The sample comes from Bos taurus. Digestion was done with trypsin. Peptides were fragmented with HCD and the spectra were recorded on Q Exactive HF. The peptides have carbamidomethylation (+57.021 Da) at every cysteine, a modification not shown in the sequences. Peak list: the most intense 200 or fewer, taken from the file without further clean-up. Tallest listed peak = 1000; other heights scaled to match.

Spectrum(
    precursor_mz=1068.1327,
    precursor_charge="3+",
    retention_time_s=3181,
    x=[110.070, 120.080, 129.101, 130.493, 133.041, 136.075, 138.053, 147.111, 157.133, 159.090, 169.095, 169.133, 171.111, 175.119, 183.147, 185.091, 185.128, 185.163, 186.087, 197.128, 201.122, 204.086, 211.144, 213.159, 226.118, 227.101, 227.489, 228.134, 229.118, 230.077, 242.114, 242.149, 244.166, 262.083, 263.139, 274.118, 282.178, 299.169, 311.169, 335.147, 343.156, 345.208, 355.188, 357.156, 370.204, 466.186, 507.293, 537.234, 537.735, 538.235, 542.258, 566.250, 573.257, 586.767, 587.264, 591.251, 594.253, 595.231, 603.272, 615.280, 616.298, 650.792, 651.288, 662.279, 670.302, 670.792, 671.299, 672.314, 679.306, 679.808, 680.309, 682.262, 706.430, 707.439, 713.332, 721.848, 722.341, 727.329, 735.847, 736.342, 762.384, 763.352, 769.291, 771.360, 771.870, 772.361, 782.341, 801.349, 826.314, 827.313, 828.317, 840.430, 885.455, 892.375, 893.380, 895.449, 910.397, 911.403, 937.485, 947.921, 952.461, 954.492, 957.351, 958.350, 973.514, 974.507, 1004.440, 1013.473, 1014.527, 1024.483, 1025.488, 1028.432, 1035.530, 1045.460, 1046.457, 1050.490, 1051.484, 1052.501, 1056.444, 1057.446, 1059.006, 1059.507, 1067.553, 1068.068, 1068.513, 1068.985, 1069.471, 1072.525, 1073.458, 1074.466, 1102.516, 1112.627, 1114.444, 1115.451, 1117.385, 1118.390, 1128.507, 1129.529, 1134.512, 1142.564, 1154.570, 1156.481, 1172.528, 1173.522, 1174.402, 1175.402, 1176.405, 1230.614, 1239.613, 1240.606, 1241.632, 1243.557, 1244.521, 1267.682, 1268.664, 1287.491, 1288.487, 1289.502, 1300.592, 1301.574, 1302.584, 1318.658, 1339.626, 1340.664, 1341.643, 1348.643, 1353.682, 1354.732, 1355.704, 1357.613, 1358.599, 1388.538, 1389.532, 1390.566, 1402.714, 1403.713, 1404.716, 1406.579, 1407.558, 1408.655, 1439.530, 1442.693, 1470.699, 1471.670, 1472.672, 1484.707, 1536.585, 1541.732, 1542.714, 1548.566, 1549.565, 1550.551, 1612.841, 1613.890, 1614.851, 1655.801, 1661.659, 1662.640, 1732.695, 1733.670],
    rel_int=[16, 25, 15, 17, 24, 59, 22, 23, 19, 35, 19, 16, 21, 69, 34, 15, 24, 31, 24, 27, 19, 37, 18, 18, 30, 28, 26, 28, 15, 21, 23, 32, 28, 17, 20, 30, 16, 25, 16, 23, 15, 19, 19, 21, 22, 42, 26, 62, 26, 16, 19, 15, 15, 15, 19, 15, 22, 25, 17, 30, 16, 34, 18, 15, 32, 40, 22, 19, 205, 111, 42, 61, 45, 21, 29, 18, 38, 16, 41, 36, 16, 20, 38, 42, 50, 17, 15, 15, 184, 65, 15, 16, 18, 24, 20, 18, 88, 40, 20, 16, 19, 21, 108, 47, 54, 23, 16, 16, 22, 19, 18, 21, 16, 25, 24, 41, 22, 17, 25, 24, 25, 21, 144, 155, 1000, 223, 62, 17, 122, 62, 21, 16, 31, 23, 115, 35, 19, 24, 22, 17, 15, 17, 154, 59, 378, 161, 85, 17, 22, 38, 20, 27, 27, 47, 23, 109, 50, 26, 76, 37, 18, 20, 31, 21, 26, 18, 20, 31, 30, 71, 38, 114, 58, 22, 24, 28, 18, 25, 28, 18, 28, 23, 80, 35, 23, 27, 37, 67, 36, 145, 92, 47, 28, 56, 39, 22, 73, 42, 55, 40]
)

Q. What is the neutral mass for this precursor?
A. A neutral mass of 3201.376 Da follows from (m/z − 1.00728) × 3.

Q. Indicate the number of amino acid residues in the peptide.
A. It contains 28 residues.

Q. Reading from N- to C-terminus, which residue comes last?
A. Arginine (R)

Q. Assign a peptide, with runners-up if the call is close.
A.
- NDLNHSTQYVQGLALCTLGCMGSSEMCR (confidence 99%)

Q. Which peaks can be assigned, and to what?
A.
imm(H)	110.07
imm(C(cam))	133.04
imm(Y)	136.08
int LA-CO	157.13
int GL	171.11
y1	175.12
int LA	185.13
int QG	186.09
int DL-CO	201.12
int LN	228.13
int DL	229.12
b2	230.08
int GLA	242.15
int CT	262.08
int YV	263.14
int LC	274.12
int QGL	299.17
y2	335.15
b3	343.16
int QGLA	370.20
y3	466.19
b9(2+)	537.23
b9(2+) iso1	537.74
b9(2+) iso2	538.24
b10(2+)	586.77
b10(2+) iso1	587.26
b5	594.25
y4	595.23
b11(2+)	650.79
b11(2+) iso1	651.29
b12-H2O(2+)	670.30
b12-NH3(2+)	670.79
b12-NH3(2+) iso1	671.30
b12(2+)	679.31
b12(2+) iso1	679.81
b12(2+) iso2	680.31
y5	682.26
b13-NH3(2+)	727.33
b13(2+)	735.85
b13(2+) iso1	736.34
y6	769.29
b14(2+)	771.36
b7	782.34
y7	826.31
y7 iso1	827.31
y7 iso2	828.32
b8-H2O	892.38
b8-H2O iso1	893.38
b8	910.40
b8 iso1	911.40
y8	957.35
y8 iso1	958.35
a9	1045.46
a9 iso1	1046.46
b9-NH3	1056.44
b9-NH3 iso1	1057.45
b9	1073.46
b9 iso1	1074.47
y9	1117.39
y9 iso1	1118.39
b10	1172.53
b10 iso1	1173.52
y10	1174.40
y10 iso1	1175.40
y10 iso2	1176.41
y11	1287.49
y11 iso1	1288.49
b11	1300.59
b12	1357.61
y12	1388.54
y12 iso1	1389.53
a13	1442.69
b13	1470.70
b14	1541.73
y13	1548.57
y13 iso1	1549.57
y14	1661.66
y15	1732.70

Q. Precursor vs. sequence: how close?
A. Error in ppm: -0.2 (calculated m/z 1068.1329).